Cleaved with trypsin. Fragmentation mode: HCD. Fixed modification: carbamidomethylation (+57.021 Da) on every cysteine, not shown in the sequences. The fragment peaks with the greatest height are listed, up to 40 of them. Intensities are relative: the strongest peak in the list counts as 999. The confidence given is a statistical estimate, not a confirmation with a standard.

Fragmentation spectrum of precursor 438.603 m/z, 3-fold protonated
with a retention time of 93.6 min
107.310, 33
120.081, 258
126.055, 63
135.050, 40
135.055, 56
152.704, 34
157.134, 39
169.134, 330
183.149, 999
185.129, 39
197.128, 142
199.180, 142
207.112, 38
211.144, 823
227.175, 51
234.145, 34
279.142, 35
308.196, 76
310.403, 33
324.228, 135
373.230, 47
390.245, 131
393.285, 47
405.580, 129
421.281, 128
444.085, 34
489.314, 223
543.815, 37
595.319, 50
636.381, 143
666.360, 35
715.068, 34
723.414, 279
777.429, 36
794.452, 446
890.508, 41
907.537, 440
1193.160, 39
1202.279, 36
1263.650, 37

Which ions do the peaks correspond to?
234.145 (y2+); 390.245 (y3+); 489.314 (y4+); 636.381 (y5+); 723.414 (y6+); 794.452 (y7+); 907.537 (y8+); 373.230 (y10+++); 405.580 (y11+++); 197.128 (b2+); 777.429 (y7-NH3+); 890.508 (y8-NH3+); 169.134 (a2+); 157.134 (internal IA-CO); 183.149 (internal PL-CO); 185.129 (internal IA); 199.180 (internal LI-CO); 211.144 (internal PL); 227.175 (internal LI); 308.196 (internal PPL); 324.228 (internal PLI); 421.281 (internal PPLI); 120.081 (F immonium)

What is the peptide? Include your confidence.
VPPLIASFVRSK
Reliability: high